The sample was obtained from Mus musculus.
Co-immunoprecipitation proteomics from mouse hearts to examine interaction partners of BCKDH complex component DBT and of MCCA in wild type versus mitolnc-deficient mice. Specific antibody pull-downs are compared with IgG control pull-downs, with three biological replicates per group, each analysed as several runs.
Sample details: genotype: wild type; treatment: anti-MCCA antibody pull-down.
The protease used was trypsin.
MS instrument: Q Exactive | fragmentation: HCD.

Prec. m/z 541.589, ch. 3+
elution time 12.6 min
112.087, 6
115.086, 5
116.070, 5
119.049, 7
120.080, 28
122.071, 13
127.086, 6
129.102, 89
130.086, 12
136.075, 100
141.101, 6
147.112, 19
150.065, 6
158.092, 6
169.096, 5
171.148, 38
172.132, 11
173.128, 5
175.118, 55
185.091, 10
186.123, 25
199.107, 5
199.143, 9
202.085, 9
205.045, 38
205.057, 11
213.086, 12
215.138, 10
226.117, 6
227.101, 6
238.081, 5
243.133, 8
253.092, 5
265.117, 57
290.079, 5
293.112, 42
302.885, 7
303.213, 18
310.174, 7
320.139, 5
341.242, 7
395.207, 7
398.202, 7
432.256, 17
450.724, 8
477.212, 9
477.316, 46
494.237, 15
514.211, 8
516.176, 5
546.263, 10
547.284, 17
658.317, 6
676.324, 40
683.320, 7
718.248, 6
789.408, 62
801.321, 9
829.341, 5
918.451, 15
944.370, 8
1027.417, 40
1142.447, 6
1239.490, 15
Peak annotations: 147.112 y1 +K, 310.174 y2 +Y, 801.321 y5 +C(+57.02)EW(+15.99), 1027.417 y7 +PE, 514.211 y7 2+, 1142.447 y8 +D, 1239.490 y9 +P, 199.143 b2 +VV, 129.102 y1-H2O, 130.086 y1-NH3, 494.237 y3-H2O, 171.148 a2, 398.202 internal-GKPD, 516.176 internal-PEC(+57.02)E, 718.248 internal-PEC(+57.02)EW(+15.99), 136.075 imm Y
Rank 1: VVGKPDPEC(+57.02)EW(+15.99)YK [likely]